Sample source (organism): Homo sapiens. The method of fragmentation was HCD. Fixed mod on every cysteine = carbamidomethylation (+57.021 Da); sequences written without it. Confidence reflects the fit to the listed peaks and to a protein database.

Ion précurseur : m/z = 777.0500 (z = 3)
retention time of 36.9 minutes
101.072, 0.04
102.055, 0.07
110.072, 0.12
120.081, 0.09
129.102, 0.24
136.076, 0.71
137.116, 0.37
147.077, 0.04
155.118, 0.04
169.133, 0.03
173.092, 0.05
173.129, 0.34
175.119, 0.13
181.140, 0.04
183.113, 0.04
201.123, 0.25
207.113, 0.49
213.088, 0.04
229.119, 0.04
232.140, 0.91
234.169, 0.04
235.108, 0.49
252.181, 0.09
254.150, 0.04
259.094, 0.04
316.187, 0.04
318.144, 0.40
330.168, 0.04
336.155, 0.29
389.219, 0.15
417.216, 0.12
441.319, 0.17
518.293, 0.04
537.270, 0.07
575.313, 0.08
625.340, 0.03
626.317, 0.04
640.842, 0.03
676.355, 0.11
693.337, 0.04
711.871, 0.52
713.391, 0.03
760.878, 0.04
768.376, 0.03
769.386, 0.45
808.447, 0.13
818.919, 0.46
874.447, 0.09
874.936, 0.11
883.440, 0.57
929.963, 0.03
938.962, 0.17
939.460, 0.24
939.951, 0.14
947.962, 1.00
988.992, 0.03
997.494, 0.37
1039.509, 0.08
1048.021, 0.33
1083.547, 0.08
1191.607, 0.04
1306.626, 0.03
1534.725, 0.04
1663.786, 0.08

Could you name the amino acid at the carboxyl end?
R (arginine).

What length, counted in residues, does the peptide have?
The peptide is 21 residues long.

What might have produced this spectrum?
#1 YATVEEVDAAMNARPHKVDGR (firm, 99%)

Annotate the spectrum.
- 102.06: Imm-E
- 110.07: Imm-H
- 136.08: Imm-Y
- 173.09: int(AT)
- 173.13: int(TV-CO)
- 175.12: y1
- 183.11: int(TV-H2O)
- 201.12: int(TV)
- 207.11: a2
- 229.12: int(VE)
- 232.14: y2
- 235.11: b2
- 259.09: int(EE)
- 318.14: b3-H2O
- 330.17: int(TVE)
- 336.16: b3
- 417.22: b4-H2O
- 518.29: y9 2+
- 575.31: y10 2+
- 676.36: y12 2+
- 711.87: y13 2+
- 760.88: y14-NH3 2+
- 769.39: y14 2+
- 808.45: y7
- 818.92: y15 2+
- 883.44: y16 2+
- 938.96: y17-H2O 2+
- 939.46: y17-H2O 2+ isotope
- 947.96: y17 2+
- 988.99: y18-NH3 2+
- 997.49: y18 2+
- 1039.51: y19-NH3 2+
- 1048.02: y19 2+
- 1083.55: y20 2+

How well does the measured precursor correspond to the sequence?
Calc. m/z 777.0500, error 0.0 ppm.